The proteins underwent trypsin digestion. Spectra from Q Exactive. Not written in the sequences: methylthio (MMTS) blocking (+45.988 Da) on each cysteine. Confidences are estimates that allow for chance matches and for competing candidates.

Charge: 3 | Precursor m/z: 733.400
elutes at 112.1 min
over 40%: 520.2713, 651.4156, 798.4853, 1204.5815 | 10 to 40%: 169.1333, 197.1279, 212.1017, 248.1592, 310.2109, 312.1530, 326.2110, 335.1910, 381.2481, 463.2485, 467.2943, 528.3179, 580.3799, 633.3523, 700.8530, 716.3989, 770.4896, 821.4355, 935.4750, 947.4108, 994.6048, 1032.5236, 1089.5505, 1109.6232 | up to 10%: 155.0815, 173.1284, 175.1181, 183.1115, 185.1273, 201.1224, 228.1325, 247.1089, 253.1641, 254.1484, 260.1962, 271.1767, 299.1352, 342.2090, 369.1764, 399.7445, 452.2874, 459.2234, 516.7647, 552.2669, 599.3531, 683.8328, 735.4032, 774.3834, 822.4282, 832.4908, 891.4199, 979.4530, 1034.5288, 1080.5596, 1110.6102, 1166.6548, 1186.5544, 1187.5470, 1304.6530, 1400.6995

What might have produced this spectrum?
KAAPVLAFPVDGPNSTIGGASTK (confidence 0.99)

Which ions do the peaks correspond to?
{"248.1592": "y(2)", "335.1910": "y(3)", "463.2485": "y(5)", "520.2713": "y(6)", "633.3523": "y(7)", "821.4355": "y(9)", "935.4750": "y(10)", "1032.5236": "y(11)", "516.7647": "y(11)++", "1089.5505": "y(12)", "1204.5815": "y(13)", "1400.6995": "y(15)", "700.8530": "y(15)++", "774.3834": "y(16)++", "271.1767": "b(3)", "467.2943": "b(5)", "580.3799": "b(6)", "651.4156": "b(7)", "326.2110": "b(7)++", "798.4853": "b(8)", "399.7445": "b(8)++", "994.6048": "b(10)", "1109.6232": "b(11)", "1166.6548": "b(12)", "716.3989": "y(8)-H2O", "1186.5544": "y(13)-H2O", "1187.5470": "y(13)-NH3", "183.1115": "b(2)-NH3", "253.1641": "b(3)-H2O", "254.1484": "b(3)-NH3", "770.4896": "a(8)", "155.0815": "int(GP)", "169.1333": "int(PV-CO)", "185.1273": "int(LA)", "197.1279": "int(PV)", "212.1017": "int(PN)", "228.1325": "int(IGG)", "299.1352": "int(PNS)", "310.2109": "int(PVL)", "312.1530": "int(PVD)", "369.1764": "int(PVDG)", "381.2481": "int(APVL)", "459.2234": "int(FPVD)", "528.3179": "int(PVLAF)"}